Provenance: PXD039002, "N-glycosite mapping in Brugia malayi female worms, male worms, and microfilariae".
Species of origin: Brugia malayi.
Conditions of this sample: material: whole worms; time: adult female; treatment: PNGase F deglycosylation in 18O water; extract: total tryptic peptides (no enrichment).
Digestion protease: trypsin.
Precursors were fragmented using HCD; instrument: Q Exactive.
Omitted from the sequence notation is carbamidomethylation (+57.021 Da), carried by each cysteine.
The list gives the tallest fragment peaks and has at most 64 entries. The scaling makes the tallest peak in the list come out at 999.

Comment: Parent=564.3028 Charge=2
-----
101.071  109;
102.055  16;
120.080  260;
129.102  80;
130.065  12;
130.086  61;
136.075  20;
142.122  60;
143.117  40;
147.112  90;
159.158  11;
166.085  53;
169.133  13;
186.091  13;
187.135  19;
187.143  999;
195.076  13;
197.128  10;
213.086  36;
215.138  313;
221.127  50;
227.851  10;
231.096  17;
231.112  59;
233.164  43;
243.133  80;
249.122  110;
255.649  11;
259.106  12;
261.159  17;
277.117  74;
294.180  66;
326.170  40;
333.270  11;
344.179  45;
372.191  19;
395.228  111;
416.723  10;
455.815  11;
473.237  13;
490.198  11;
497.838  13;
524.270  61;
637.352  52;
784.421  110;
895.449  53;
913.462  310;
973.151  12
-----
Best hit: TLEFLETFK (secure)
Mods: none | Molecular formula: C54H82N10O16 | Mass error: +0.0 ppm | Intensity explained: 87% | Bonds covered: 7 of 8 | Organism: Brugia malayi | Measured neutral mass: 1126.591 Da | Stretches of unproven order: T1-L2
Ion assignments:
187.143,a2
215.138,b2
913.462,y7
120.080,imm. F
395.228,y3
249.122,internal TF
784.421,y6
147.112,y1
243.133,internal LE
129.102,y1-H2O
277.117,internal EF
294.180,y2
524.270,y4
130.086,y1-NH3
231.112,internal TF-H2O
895.449,y7-H2O
637.352,y5
221.127,internal TF-CO
344.179,b3
233.164,internal FL-CO
326.170,b3-H2O
213.086,internal ET-H2O
261.159,internal FL
231.096,internal ET
102.055,imm. E
473.237,b4-H2O
259.106,internal EF-H2O
197.128,b2-H2O